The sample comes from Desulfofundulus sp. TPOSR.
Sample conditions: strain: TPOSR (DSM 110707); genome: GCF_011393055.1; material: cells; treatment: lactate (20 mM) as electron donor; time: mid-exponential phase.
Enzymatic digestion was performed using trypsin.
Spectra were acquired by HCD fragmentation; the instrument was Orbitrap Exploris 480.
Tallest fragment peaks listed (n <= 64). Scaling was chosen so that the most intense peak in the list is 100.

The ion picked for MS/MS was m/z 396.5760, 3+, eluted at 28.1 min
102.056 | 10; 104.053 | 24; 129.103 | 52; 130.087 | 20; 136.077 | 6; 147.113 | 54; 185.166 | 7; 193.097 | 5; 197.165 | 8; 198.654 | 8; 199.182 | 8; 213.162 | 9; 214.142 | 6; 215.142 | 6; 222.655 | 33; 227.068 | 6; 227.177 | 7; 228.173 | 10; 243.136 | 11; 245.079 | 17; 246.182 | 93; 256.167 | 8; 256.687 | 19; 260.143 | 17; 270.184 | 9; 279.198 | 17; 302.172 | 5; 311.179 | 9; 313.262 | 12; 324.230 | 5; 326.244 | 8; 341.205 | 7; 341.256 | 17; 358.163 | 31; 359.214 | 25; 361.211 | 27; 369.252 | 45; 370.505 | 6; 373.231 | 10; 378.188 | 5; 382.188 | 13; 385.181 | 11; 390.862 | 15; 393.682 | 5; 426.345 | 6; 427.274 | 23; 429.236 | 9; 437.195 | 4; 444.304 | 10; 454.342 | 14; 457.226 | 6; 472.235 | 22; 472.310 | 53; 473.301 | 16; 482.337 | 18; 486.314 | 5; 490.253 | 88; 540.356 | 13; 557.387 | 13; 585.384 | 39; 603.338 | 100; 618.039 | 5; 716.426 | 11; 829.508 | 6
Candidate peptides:
1. MKVILLEDVK | 99%
PTMs: none; Molecular formula: C54H98N12O15S; Protein match: Large ribosomal subunit protein bL9 (rplI, A0A1M6D412); Observed mass: 1186.706 Da; Residues the ladder does not order: M1-K2
Interpreted peaks: 147.113: y1, 246.182: y2, 361.211: y3, 490.253: y4, 603.338: y5, 302.172: y5++, 716.426: y6, 829.508: y7, 260.143: b2, 359.214: b3, 585.384: b5, 129.103: y1-H2O, 130.087: y1-NH3, 228.173: y2-H2O, 341.205: b3-H2O, 557.387: a5, 185.166: int. VI-CO, 199.182: int. IL-CO, 213.162: int. VI, 215.142: int. LE-CO, 227.068: int. ED-H2O, 227.177: int. IL, 243.136: int. LE, 245.079: int. ED, 326.244: int. VIL, 341.256: int. KVI, 358.163: int. LED, 454.342: int. KVIL, 102.056: imm E, 104.053: imm M